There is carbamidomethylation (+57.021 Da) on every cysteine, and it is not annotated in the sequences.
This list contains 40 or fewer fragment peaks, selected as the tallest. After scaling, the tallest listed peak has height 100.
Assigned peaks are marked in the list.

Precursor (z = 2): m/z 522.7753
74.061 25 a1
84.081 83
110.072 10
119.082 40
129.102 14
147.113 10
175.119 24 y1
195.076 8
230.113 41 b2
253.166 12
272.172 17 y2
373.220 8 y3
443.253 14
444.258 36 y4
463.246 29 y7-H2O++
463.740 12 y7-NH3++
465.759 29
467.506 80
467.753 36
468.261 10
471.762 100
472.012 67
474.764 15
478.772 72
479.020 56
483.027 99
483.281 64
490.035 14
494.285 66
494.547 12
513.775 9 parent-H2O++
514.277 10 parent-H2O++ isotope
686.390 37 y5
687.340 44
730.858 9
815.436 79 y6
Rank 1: TQEK(gg)ATPR, probability 0.99
Elemental formula: C42H73N15O16 | Matched intensity: 25% | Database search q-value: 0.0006 | Taxon: Mus musculus | Precursor neutral mass: 1043.536 Da | Order not shown by the fragments: T1-Q2

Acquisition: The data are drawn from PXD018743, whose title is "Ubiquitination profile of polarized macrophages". Species sampled: Mus musculus. Sample conditions: material: macrophages; treatment: interleukin-4; extract: K-ε-GG ubiquitin remnant peptide enrichment. The proteins had been digested by trypsin. Setup: Q Exactive, HCD.